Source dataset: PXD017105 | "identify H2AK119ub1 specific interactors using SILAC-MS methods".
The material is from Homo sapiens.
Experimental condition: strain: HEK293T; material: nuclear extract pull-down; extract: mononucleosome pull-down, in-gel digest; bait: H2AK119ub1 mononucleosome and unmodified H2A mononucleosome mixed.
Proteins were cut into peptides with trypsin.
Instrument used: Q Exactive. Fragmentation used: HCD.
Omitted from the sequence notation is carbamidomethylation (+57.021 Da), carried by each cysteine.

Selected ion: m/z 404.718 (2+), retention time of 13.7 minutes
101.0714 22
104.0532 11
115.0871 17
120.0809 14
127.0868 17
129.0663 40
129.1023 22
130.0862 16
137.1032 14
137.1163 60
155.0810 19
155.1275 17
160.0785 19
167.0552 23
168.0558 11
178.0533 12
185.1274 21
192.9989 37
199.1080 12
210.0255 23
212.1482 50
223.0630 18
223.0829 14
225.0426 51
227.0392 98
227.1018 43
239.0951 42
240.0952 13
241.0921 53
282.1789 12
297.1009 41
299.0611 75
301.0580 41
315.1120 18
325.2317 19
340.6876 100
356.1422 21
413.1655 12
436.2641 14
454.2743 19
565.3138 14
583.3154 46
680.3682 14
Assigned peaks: 155.1275 y1 +K(+8); 212.1482 y2 +G; 325.2317 y3 +L; 454.2743 y4 +E; 583.3154 y5 +E; 680.3682 y6 +P; 340.6876 y6^2; 129.0663 b2 +AG; 137.1163 y1-H2O; 436.2641 y4-H2O; 101.0714 a2; 356.1422 internal PEE; 413.1655 internal GPEE
Match: AGPEELGK(+8)
Conf.: 99%
PTMs: a heavy SILAC label on K8 | Chemical formula: C28[13C]6H57N7[15N]2O13 | Matched intensity: 35% | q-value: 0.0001 | Source protein: DNA repair protein XRCC1 (XRCC1, P18887) | Taxon: Homo sapiens